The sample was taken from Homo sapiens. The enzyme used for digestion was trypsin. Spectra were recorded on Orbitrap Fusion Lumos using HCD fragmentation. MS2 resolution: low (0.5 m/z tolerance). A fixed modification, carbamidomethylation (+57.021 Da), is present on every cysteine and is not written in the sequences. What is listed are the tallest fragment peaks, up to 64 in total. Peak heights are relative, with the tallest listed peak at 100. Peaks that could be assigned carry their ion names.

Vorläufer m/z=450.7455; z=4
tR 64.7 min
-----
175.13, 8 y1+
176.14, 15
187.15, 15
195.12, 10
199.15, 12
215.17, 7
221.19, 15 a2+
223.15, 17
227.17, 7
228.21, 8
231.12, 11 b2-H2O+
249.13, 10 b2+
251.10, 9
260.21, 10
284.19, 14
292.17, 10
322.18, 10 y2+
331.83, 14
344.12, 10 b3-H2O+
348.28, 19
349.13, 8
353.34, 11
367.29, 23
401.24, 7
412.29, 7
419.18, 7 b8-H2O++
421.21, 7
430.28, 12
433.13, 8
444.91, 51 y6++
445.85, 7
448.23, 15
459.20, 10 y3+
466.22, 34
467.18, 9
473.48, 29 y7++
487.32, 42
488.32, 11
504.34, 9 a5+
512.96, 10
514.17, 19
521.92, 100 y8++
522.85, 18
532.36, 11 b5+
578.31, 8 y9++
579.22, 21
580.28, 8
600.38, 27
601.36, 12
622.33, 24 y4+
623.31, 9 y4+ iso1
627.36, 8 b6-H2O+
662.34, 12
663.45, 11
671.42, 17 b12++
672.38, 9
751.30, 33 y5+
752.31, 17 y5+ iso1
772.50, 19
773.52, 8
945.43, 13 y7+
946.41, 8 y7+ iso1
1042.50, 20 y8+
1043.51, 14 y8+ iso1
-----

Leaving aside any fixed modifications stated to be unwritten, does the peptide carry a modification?
None.

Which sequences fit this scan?
FTLLGILPGHEYHFR
Reliability: confident
Other candidates: none close

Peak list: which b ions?
b2, b5 and b12.

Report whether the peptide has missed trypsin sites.
No site was missed.